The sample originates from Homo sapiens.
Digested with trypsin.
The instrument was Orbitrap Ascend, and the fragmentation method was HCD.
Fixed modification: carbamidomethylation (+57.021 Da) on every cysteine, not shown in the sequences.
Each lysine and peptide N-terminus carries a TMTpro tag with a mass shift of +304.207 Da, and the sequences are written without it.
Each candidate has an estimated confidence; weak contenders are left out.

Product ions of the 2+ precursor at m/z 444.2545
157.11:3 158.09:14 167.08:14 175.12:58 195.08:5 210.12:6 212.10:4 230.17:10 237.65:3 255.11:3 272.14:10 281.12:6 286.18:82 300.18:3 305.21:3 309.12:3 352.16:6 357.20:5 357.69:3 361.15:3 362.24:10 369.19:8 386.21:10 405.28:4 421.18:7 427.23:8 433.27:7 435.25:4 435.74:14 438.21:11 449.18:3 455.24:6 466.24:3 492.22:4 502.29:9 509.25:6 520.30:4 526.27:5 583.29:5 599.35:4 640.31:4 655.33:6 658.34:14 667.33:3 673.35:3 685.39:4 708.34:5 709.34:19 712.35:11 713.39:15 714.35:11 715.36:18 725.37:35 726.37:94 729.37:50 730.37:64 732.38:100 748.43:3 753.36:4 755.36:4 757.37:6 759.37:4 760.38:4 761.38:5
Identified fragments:
mz,ion
175.12,y1
386.21,y4
455.24,y5
526.27,y6
362.24,b1
433.27,b2
502.29,b3
599.35,b4
713.39,b6
157.11,y1-H2O
158.09,y1-NH3
272.14,y3-NH3
369.19,y4-NH3
438.21,y5-NH3
509.25,y6-NH3
405.28,a2
685.39,a6
435.25,prec-H2O^2+
435.74,prec-NH3^2+
212.10,internal-PGG
281.12,internal-S[Dehydrated]PGG
305.21,whole tag
First choice: GAS[Dehydrated]PGGR
Conf.: 45%
Not ruled out: AGS[Dehydrated]PGGR, probability 25%
The order of two neighbouring residues is in doubt.
Neutral mass: 886.494 Da